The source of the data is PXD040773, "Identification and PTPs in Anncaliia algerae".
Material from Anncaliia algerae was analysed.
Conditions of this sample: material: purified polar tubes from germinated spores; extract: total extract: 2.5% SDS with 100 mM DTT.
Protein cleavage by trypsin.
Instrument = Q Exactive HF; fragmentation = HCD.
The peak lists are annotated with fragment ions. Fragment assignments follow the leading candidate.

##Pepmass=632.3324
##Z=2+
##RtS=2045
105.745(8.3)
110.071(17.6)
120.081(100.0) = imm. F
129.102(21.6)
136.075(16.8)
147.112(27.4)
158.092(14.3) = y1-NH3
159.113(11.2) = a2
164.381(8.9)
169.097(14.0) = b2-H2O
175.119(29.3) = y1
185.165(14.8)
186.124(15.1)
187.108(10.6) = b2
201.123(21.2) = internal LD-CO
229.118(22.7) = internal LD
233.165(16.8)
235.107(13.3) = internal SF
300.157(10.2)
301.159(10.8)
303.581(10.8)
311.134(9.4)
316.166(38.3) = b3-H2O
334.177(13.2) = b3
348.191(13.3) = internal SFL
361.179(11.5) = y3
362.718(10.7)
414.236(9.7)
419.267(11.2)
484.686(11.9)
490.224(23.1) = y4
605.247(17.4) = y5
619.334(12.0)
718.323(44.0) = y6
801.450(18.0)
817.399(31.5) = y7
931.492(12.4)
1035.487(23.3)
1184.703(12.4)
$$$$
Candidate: VSFLVLDEADR, 99%
PTMs: none; Calculated mass: 1262.6507 Da; Mass error: -0.3 ppm; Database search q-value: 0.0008; Observed mass: 1262.650 Da; Order not fixed by the main ion series: V1-S2, A9-D10